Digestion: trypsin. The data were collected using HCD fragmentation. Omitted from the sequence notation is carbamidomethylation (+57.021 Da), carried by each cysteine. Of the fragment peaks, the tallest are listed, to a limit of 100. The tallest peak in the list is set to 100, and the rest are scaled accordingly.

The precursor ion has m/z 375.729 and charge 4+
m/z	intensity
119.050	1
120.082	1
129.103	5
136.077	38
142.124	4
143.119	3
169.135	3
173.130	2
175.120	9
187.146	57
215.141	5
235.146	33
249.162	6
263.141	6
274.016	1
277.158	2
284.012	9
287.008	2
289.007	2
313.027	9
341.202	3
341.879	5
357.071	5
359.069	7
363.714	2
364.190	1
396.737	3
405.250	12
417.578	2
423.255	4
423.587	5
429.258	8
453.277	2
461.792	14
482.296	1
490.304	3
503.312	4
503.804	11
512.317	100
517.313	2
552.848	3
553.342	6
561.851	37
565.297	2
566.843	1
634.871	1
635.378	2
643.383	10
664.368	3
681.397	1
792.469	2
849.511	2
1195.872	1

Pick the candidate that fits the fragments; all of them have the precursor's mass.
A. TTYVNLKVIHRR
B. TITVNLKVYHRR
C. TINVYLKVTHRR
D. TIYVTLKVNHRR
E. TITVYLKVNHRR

Answer: D

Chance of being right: 99%
Peak assignments: 512.317 -> y8²⁺, 187.146 -> a2, 136.077 -> immonium Y, 561.851 -> y9²⁺, 235.146 -> internal YV-CO, 461.792 -> y7²⁺, 405.250 -> y6²⁺, 503.804 -> y8-NH3²⁺, 643.383 -> y10²⁺, 175.120 -> y1, 429.258 -> y10³⁺, 263.141 -> internal YV, 553.342 -> y9-NH3²⁺, 249.162 -> internal IY-CO, 341.879 -> y8³⁺, 215.141 -> b2, 503.312 -> y8-H2O²⁺, 552.848 -> y9-H2O²⁺, 396.737 -> y6-NH3²⁺, 341.202 -> y5²⁺, 664.368 -> y5-NH3, 792.469 -> y6-NH3, 565.297 -> y4-NH3, 277.158 -> internal IY, 453.277 -> y7-NH3²⁺, 635.378 -> y10-NH3²⁺ iso1, 634.871 -> y10-NH3²⁺, 681.397 -> y5, 364.190 -> internal YVT